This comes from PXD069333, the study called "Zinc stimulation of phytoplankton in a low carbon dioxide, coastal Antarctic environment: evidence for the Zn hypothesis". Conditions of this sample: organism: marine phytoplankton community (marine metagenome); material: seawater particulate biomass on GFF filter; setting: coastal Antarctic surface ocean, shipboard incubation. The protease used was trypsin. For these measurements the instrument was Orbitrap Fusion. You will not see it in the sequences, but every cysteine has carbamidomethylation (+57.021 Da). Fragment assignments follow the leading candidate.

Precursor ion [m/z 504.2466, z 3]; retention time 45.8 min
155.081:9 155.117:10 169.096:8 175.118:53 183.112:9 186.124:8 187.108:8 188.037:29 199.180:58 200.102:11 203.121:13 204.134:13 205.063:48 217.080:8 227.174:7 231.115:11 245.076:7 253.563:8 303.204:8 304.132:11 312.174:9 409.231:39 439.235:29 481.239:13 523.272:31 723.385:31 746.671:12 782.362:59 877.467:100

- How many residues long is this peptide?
  Its length is 14 residues.

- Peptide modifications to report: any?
  Yes, report oxidation on M2.

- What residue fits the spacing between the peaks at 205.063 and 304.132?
  That is a gap of 99.069, so it matches valine (V) (residue mass 99.068).

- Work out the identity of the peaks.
  y1 +R 175.118, y2 +H 312.174, y3 +P 409.231, y4 +N 523.272, y6 +SI 723.385, y8 +PG 877.467, y8²⁺ 439.235, b2 +GM[Oxidation] 205.063, b3 +V 304.132, PG internal 155.081, AQ internal 200.102, VM-CO internal 203.121, VM internal 231.115

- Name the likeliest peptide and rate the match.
  GM[Oxidation]VMAQPGSINPHR [99%]